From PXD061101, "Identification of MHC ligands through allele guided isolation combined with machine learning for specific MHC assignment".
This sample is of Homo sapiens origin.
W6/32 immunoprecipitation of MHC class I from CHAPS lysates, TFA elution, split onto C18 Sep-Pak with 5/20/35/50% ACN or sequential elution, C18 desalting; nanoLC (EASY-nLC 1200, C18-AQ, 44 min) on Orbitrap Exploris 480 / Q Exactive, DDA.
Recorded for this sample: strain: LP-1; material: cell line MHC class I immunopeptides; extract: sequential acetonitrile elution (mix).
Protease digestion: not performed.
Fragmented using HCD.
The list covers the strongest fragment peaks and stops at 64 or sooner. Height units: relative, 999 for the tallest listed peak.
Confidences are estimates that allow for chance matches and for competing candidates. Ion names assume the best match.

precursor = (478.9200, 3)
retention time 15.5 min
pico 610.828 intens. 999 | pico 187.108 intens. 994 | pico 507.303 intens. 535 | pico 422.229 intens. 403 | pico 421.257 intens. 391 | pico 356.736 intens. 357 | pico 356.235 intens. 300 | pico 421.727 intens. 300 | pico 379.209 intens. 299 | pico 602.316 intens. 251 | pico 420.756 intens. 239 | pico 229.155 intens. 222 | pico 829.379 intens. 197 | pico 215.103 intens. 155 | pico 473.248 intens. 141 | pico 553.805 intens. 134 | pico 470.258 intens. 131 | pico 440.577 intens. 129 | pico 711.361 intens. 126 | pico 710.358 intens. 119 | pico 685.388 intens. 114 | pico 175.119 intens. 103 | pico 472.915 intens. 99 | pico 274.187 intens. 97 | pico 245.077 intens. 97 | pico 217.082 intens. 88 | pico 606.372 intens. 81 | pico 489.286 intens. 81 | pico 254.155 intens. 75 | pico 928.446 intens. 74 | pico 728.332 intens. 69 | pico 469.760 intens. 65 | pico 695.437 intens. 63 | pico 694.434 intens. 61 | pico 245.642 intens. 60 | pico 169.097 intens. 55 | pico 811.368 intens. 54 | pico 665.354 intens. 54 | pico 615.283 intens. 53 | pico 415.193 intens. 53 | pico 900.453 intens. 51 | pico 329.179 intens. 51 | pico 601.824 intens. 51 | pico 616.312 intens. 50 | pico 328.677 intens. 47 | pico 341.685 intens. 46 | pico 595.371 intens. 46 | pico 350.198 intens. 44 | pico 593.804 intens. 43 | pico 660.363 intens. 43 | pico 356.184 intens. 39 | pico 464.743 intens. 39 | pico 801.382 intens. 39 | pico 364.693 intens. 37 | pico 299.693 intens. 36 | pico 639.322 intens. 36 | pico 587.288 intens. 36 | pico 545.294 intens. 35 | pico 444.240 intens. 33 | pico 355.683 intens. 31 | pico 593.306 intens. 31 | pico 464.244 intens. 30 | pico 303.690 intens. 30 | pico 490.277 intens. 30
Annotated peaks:
- 175.119: y1 +R
- 379.209: y3 +GF
- 507.303: y4 +K
- 254.155: y4++
- 606.372: y5 +V
- 303.690: y5++
- 489.286: y8++ +RNT
- 553.805: y9++ +E
- 610.828: y10++ +N
- 660.363: y11++ +V
- 440.577: y11+++
- 215.103: b2 +DV
- 728.332: b6
- 829.379: b7 +T
- 415.193: b7++
- 928.446: b8 +V
- 490.277: y4-NH3
- 245.642: y4-NH3++
- 545.294: y9-NH3++
- 601.824: y10-H2O++
- 602.316: y10-NH3++
- 811.368: b7-H2O
- 187.108: a2
- 801.382: a7
- 900.453: a8
- 472.915: parent-H2O+++
- 473.248: parent-NH3+++
Rank 1: DVNERNTVKGFR 99%
Monoisotopic mass: 1433.7375 Da
Intensity explained: 55%
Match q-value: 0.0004
Protein match: Signal transducer and activator of transcription 1-alpha/beta (STAT1, P42224)
Position in protein: 367-378